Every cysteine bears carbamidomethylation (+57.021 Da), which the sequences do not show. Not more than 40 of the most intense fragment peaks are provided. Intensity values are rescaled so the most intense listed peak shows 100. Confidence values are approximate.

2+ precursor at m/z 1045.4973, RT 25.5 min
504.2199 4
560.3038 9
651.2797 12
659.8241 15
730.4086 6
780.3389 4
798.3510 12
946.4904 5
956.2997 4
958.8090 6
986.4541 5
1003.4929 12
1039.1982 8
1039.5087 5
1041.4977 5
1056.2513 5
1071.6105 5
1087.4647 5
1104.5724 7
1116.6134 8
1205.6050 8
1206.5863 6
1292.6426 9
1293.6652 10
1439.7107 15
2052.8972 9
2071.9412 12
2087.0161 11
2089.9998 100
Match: GLDSMFFSTTGSEAVENAVK, probability 90%
PTMs: none
Formula: C90H140N22O33S
Monoisotopic mass: 2088.9674 Da
Explained intensity: 34%
Bonds covered: 9 of 19
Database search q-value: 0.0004
Measured neutral mass: 2088.980 Da
Order taken from the database: G1-M5, S12-E13, A14-V15, E16-K20
Peaks accounted for:
504.2199 4 b5
560.3038 9 y5
651.2797 12 b6
659.8241 15 n/a
730.4086 6 y7
780.3389 4 b7-H2O
798.3510 12 b7
946.4904 5 y9
956.2997 4 n/a
958.8090 6 n/a
986.4541 5 n/a
1003.4929 12 y10
1039.1982 8 n/a
1039.5087 5 n/a
1041.4977 5 n/a
1056.2513 5 n/a
1071.6105 5 n/a
1087.4647 5 b10
1104.5724 7 y11
1116.6134 8 n/a
1205.6050 8 y12
1206.5863 6 n/a
1292.6426 9 y13
1293.6652 10 n/a
1439.7107 15 y14
2052.8972 9 n/a
2071.9412 12 n/a
2087.0161 11 n/a
2089.9998 100 n/a

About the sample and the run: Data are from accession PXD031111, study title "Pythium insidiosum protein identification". Sample source (organism): Pythium sp. PV So7. The sample: strain: Pi-S; material: cell-free culture filtrate; medium: Sabouraud dextrose broth; time: 7 days; treatment: 37 °C (body temperature). For digestion, trypsin was used. Acquisition was done on Bruker Daltonics micrOTOF series.